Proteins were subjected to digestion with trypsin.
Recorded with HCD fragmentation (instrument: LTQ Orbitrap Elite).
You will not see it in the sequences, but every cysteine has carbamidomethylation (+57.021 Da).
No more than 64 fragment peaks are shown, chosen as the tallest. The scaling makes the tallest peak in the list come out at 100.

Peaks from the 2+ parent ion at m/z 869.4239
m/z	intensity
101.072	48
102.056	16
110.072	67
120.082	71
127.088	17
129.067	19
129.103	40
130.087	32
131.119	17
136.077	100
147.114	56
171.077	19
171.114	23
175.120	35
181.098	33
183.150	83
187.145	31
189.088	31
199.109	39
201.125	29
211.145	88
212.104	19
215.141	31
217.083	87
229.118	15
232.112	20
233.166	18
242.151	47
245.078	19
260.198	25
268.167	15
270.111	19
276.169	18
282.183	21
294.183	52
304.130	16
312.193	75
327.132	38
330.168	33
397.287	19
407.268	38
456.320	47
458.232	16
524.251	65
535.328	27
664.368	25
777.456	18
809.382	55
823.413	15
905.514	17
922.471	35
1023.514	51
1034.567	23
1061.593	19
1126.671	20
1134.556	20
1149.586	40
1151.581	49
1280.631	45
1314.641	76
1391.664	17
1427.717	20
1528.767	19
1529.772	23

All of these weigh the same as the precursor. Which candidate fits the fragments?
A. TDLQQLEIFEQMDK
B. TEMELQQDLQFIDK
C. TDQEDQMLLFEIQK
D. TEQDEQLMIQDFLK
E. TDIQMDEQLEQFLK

TDIQMDEQLEQFLK, choice E. The b and y ions that match come to 5 for A, 1 for B, 4 for C, 3 for D and 13 for E.

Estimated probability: 0.99
Peak annotations: 217.083 is b(2) | 120.082 is imm F | 147.114 is y(1) | 101.072 is imm Q | 1280.631 is y(10) | 1149.586 is y(9) | 129.103 is y(1)-18 | 407.268 is y(3) | 330.168 is b(3) | 130.087 is y(1)-17 | 189.088 is a(2) | 535.328 is y(4) | 260.198 is y(2) | 664.368 is y(5) | 1034.567 is y(8) | 777.456 is y(6) | 1391.664 is y(11)-17 | 905.514 is y(7) | 458.232 is b(4) | 102.056 is imm E
Probable co-eluting peptide: LPTIYQTLGLDYGER, 2+, precursor 869.96. Ions: 175.120 is y(1) | 211.145 is b(2) | 312.193 is b(3) | 524.251 is y(4) | 809.382 is y(7) | 922.471 is y(8) | 1023.514 is y(9) | 1151.581 is y(10) | 1314.641 is y(11) | 1427.717 is y(12) | 1528.767 is y(13)